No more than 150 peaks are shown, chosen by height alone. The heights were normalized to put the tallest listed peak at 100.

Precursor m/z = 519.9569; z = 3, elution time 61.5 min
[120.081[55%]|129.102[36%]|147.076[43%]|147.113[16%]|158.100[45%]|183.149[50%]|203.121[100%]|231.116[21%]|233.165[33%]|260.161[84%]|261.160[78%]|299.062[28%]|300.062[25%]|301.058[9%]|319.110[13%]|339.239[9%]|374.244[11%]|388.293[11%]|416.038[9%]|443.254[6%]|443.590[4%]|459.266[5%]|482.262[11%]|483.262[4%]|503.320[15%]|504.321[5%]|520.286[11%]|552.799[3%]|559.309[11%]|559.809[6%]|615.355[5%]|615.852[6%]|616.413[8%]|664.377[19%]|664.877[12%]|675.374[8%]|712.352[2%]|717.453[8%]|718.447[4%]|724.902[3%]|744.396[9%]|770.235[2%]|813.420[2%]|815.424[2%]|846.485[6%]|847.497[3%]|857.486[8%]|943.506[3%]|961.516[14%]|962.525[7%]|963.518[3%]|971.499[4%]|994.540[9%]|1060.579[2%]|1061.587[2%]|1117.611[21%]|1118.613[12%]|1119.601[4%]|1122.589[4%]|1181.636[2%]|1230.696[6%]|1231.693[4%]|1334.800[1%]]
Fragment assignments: 129.102: y1-H2O, 147.113: y1, 203.121: a2, 231.116: b2, 388.293: y3, 443.254: y12^3, 443.590: y12^3 isotope, 482.262: internal PLGVD, 483.262: internal PLGVD isotope, 503.320: y4, 504.321: y4 isotope, 559.309: y10^2, 559.809: y10^2 isotope, 615.852: y11^2, 664.377: y12^2, 664.877: y12^2 isotope, 717.453: y6, 846.485: y7, 943.506: y8-H2O, 961.516: y8, 962.525: y8 isotope, 1060.579: y9, 1061.587: y9 isotope, 1117.611: y10, 1118.613: y10 isotope, 1230.696: y11, 1231.693: y11 isotope
Candidates:
* MVPLGVDETIDKLK 99%
Mods: none
Formula: C69H120N16O22S
Calculated monoisotopic mass: 1556.8484 Da
Mass error: +0.3 ppm
Intensity explained: 38%
Cleavages seen: 10 of 13
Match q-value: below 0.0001
From protein: Bromodomain-containing protein 1 (Brd1, G5E8P1)
Taxon: Mus musculus
Stretches of unproven order: M1-V2, T9-I10, K12-L13

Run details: Biological source: Mus musculus. Recorded for this sample: material: nuclear extract; extract: GFP-trap immunoprecipitate. Digestion protease: trypsin. These are HCD spectra acquired on Q Exactive HF-X.